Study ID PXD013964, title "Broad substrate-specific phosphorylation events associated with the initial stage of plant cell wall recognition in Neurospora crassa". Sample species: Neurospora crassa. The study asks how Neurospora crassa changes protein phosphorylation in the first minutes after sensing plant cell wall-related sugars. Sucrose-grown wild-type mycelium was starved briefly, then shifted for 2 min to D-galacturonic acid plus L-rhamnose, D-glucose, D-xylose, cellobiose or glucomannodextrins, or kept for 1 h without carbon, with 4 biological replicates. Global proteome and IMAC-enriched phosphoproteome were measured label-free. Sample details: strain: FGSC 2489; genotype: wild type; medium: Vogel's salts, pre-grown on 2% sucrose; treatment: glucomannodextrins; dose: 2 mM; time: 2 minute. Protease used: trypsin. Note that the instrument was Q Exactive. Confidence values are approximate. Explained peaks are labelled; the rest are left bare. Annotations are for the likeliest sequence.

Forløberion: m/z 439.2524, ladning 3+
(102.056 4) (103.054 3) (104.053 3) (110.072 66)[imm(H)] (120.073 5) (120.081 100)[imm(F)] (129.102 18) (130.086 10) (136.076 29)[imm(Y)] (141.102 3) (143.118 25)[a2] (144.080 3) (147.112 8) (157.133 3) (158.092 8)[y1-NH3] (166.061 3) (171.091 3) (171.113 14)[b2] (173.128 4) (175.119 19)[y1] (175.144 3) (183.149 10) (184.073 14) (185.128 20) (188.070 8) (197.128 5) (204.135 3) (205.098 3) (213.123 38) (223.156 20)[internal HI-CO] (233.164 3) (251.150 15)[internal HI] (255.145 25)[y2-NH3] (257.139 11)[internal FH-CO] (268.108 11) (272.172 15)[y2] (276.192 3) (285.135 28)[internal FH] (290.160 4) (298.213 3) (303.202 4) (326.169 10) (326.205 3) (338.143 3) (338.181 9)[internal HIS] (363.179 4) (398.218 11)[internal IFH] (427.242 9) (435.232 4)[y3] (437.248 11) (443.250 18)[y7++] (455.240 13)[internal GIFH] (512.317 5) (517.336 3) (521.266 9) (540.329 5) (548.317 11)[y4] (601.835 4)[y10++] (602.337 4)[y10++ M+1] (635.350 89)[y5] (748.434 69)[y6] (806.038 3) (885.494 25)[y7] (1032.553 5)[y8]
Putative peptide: IGIFHISLYPR
ID confidence: 0.90
Other possibilities: none
PTMs: none | Monoisotopic mass: 1314.7448 Da | Precursor mass error: -7.2 ppm | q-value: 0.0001 | Protein match: 3'-5' exonuclease/helicase (NCU03765, Q7RV16) | Protein positions: 271-281 | Species: Neurospora crassa | Order not fixed by the main ion series: none